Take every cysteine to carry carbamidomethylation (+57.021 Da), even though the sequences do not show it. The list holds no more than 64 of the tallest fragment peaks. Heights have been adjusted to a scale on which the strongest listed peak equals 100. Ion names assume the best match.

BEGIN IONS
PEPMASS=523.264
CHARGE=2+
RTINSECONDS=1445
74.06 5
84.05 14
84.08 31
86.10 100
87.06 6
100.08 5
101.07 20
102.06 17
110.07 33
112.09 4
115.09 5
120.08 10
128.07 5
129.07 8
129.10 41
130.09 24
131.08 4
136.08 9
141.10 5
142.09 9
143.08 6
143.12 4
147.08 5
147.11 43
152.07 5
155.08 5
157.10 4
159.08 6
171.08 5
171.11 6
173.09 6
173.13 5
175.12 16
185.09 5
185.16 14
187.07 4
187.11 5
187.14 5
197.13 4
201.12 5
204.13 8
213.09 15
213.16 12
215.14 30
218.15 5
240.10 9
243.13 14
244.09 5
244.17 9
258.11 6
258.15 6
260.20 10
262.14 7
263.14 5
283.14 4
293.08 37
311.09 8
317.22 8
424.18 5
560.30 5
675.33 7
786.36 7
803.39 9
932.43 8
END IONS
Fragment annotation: 84.05: imm E-H2O; 84.08: imm K-NH3; 86.10: imm L/I; 87.06: imm N; 101.07: imm Q; 102.06: imm E; 129.10: y_1-H2O; 130.09: y_1-NH3; 147.11: y_1; 215.14: a_2; 243.13: b_2; 260.20: y_2; 317.22: y_3; 560.30: y_5; 675.33: y_6; 786.36: y_7-NH3; 803.39: y_7; 932.43: y_8
Likeliest peptide: IEQDNEGLK (prob. 0.99)
Modified residues: none | Molecular formula: C43H72N12O18 | Theoretical neutral mass: 1044.5088 Da | Cleavages seen: 7 of 8 | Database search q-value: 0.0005

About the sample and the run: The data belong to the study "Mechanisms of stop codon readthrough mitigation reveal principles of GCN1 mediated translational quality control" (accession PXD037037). Species in the dataset: Caenorhabditis elegans and Homo sapiens. The protease used was trypsin. Tandem mass spectra were obtained on Q Exactive HF by means of HCD fragmentation.